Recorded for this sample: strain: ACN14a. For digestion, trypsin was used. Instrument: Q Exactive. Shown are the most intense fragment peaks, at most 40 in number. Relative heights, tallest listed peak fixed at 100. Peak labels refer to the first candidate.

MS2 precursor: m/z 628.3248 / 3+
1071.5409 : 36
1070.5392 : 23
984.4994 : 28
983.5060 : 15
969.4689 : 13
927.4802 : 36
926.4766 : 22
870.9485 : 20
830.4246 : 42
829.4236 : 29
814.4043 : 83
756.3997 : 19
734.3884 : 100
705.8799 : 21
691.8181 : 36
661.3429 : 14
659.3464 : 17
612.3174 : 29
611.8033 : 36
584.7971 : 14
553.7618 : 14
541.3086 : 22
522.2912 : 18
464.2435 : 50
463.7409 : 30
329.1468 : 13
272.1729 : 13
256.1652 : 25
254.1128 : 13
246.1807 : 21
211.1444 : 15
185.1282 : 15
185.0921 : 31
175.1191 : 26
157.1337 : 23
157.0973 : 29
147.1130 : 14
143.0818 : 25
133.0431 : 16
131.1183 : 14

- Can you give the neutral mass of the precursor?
  1881.953 Da, the result of (m/z minus 1.00728) times 3.

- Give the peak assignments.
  [(133.0431, "C(cam) immonium"), (143.0818, "b2"), (147.1130, "y1"), (246.1807, "y2"), (256.1652, "b3"), (522.2912, "y4"), (659.3464, "y5"), (705.8799, "y13++"), (734.3884, "y14++"), (814.4043, "b9"), (870.9485, "y16++")]

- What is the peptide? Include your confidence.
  {"AALC[Carbamidomethyl]GGAGRPEALHFEVK": 0.99}

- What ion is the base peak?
  mz=734.3884; ion=y14++; description=the last 14 residues (GGAGRPEALHFEVK), charge 2+

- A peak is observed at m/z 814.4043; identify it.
  The peak at m/z 814.4043 comes from b9, that is, the first 9 residues (AALCGGAGR), charge 1+.